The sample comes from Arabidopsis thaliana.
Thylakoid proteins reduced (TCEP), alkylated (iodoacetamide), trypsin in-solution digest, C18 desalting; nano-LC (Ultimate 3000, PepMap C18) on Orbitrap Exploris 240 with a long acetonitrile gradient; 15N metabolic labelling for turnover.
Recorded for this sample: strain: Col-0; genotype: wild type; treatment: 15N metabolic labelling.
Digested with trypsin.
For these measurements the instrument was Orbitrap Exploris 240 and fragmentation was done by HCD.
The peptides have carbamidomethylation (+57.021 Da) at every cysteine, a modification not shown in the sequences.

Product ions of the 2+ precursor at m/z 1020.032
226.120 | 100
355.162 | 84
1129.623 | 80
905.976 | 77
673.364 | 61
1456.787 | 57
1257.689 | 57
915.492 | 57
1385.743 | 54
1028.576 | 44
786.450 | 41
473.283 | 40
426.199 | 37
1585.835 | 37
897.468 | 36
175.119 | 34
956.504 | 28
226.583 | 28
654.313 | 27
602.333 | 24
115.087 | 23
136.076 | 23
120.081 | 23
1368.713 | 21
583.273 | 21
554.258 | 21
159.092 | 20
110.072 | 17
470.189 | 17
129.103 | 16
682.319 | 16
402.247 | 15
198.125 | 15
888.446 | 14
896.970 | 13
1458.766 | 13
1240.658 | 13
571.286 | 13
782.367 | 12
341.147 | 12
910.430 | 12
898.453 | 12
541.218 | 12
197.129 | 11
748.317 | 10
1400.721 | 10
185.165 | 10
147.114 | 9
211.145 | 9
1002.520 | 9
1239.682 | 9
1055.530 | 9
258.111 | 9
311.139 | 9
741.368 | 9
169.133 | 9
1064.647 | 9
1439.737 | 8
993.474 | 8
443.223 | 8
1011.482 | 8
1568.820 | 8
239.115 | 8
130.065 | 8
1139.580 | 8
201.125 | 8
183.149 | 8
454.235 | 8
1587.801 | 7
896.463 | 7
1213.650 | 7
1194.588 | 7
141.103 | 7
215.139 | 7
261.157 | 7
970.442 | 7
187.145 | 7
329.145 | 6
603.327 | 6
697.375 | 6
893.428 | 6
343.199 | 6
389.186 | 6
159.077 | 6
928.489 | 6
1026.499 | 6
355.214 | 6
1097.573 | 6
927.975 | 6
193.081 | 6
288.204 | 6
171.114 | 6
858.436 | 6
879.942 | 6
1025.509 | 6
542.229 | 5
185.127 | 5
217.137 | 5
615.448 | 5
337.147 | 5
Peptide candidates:
- IDPQEAQQTLEIAEANLR | 0.99
Molecular formula: C86H143N25O32 | Explained intensity: 68% | Bonds covered: 15 of 17 | Protein: ATP synthase epsilon chain, chloroplastic (atpE, P09468) | Residues: 87-104 | Termini: one end was not made by the enzyme | Residues whose order the peaks leave open: I1-D2, P3-Q4
What each peak is:
ion	m/z
y(1)	175.119
IA internal	185.127
TL-CO internal	187.145
TL-H2O internal	197.129
PQ-CO internal	198.125
a(2)	201.125
TL internal	215.139
PQ internal	226.120
QE internal	258.111
y(2)	288.204
QEA-H2O internal	311.139
QEA internal	329.145
DPQ internal	341.147
QTL internal	343.199
PQE internal	355.162
y(3)	402.247
PQEA internal	426.199
b(4)	454.235
DPQE internal	470.189
y(4)	473.283
PQEAQ internal	554.258
b(5)	583.273
y(5)	602.333
b(6)	654.313
y(6)	673.364
PQEAQQ internal	682.319
b(7)	782.367
y(7)	786.450
y(16)-H2O²⁺	896.970
y(16)²⁺	905.976
b(8)	910.430
y(8)	915.492
b(9)-H2O	993.474
b(9)	1011.482
y(9)	1028.576
y(10)	1129.623
y(11)-H2O	1239.682
y(11)-NH3	1240.658
y(11)	1257.689
y(12)-NH3	1368.713
y(12)	1385.743
y(13)-NH3	1439.737
y(13)	1456.787
y(14)	1585.835